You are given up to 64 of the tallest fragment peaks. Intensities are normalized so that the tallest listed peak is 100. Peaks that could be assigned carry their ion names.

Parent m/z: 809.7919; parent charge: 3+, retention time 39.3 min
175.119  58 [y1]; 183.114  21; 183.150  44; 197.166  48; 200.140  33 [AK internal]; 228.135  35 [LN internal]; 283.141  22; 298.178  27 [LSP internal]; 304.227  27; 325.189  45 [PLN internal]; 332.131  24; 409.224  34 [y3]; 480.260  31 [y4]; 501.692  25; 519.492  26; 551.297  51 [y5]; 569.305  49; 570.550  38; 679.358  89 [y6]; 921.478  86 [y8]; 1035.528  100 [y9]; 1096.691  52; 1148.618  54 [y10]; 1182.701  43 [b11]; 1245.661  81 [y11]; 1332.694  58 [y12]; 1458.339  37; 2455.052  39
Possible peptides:
1. KIIAKGEELLSPLNLEQAAYAR 0.90
Theoretical neutral mass: 2426.3533 Da
Precursor error: +0.2 ppm
Matched intensity: 65%
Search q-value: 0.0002
Measured neutral mass: 2426.354 Da
Residues the ladder does not order: K1-L10, L15-E16, Y20-A21

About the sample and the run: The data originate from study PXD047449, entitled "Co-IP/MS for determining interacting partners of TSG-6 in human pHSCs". Sample origin: Homo sapiens. The sample: material: primary hepatic stellate cells; treatment: vehicle (PBS); time: 2 h; extract: anti-His tag co-immunoprecipitation. Cleaved with trypsin. Peptides were fragmented with HCD and the spectra were recorded on Orbitrap Fusion.